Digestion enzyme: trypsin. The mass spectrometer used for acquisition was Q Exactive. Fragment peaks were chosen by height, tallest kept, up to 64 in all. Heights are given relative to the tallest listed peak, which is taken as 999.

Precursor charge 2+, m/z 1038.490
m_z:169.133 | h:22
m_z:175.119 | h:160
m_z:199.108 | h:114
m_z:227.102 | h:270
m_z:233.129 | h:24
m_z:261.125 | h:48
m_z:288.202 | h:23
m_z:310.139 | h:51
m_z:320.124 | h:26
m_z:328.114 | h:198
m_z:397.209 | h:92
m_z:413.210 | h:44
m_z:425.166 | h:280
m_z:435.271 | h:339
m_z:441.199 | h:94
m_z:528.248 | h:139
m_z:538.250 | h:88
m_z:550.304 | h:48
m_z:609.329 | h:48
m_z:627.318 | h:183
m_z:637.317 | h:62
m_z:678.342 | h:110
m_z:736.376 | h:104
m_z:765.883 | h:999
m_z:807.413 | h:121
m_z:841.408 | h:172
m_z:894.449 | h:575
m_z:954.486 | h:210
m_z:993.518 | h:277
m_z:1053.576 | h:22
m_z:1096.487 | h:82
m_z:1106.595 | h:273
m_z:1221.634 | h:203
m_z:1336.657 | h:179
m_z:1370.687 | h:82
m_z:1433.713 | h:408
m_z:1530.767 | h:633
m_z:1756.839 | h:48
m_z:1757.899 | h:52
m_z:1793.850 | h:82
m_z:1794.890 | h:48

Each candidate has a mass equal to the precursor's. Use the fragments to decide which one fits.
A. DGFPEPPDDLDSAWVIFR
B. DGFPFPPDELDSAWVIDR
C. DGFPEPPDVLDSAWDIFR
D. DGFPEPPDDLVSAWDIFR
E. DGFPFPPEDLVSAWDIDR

Answer D: DGFPEPPDDLVSAWDIFR. Matched b and y ions stand at 11 for A, 3 for B, 13 for C, 15 for D and 3 for E.

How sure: very high, 99%
Interpreted peaks:
175.119: y1
435.271: y3
550.304: y4
736.376: y5
807.413: y6
894.449: y7
993.518: y8
1106.595: y9
1221.634: y10
1336.657: y11
1433.713: y12
1530.767: y13
765.883: y13++
1756.839: y15
320.124: b3
199.108: internal PE-CO
227.102: internal PE
310.139: internal PPD
328.114: internal PDD
425.166: internal PPDD
441.199: internal PDDL
538.250: internal PPDDL
637.317: internal PPDDLV